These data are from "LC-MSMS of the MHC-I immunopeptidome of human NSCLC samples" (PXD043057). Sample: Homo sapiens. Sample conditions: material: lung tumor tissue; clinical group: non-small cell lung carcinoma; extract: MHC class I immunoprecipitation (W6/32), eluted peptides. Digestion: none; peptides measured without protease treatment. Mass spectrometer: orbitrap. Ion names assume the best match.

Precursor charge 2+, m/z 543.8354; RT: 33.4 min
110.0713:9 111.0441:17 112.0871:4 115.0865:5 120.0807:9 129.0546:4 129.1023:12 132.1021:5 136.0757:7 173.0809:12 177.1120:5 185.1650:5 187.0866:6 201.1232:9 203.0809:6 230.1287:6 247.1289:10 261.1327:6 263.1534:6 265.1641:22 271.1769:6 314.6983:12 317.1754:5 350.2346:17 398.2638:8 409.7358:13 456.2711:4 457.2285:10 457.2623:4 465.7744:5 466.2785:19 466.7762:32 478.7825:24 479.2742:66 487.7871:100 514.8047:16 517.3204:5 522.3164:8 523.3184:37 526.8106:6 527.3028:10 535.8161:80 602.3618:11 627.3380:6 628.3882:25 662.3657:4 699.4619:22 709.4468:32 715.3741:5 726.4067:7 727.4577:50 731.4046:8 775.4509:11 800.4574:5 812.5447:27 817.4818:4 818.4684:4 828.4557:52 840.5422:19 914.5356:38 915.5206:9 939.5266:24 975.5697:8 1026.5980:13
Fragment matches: 132.10 y1, 247.13 y2, 628.39 b5, 314.70 b5²⁺, 727.46 b6, 840.54 b7, 709.45 b6-H2O, 699.46 a6, 812.54 a7, 112.09 imm R-NH3
Match: KRNTKVIDL
Estimated confidence: 0.90
Mods: none
Calculated monoisotopic mass: 1085.6557 Da
Error: +0.5 ppm
Cleavages seen: 4 of 8
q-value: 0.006
Protein: Prolyl endopeptidase-like (PREPL, Q4J6C6)
Residues: 344-352
Neutral mass: 1085.656 Da
Residues the ladder does not order: K1-K5